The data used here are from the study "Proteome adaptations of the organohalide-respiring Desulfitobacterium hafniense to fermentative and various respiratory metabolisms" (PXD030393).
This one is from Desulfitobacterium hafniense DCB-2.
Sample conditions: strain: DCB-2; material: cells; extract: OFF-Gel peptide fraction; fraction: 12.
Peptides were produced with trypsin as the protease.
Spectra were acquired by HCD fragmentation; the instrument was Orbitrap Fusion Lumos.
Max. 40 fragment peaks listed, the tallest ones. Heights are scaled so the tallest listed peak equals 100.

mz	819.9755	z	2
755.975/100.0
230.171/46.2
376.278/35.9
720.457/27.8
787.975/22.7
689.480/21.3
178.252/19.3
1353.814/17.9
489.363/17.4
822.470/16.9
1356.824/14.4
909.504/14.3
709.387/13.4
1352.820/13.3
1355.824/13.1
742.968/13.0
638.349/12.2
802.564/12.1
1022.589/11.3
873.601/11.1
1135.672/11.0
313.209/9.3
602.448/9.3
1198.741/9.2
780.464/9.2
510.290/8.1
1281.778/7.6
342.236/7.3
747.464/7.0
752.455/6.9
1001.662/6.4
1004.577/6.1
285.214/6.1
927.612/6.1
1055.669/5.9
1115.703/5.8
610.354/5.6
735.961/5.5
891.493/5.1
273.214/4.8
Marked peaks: {"376.278": "y1 +K[TMT6plex]", "489.363": "y2 +L", "602.448": "y3 +L", "689.480": "y4 +S", "802.564": "y5 +L", "873.601": "y6 +A", "1001.662": "y7 +Q", "1115.703": "y8 +N", "1198.741": "y9-CH4SO", "787.975": "prec-CH4SO++", "230.171": "whole tag"}
Suggested sequence: [TMT6plex]-M[Oxidation]M[Oxidation]NQALSLLK[TMT6plex]
Certainty: very strong, 99%
Next best: none found
Molecular formula: C65[13C]8H129N15[15N]2O20S2 | Theoretical neutral mass: 1637.9250 Da | Error: +7.0 ppm | Intensity explained: 33% | Bonds covered: 8 of 9 | From protein: DNA helicase RecQ (Dhaf_2928, B8FYM8) | Position in protein: 1-10 | Precursor neutral mass: 1637.936 Da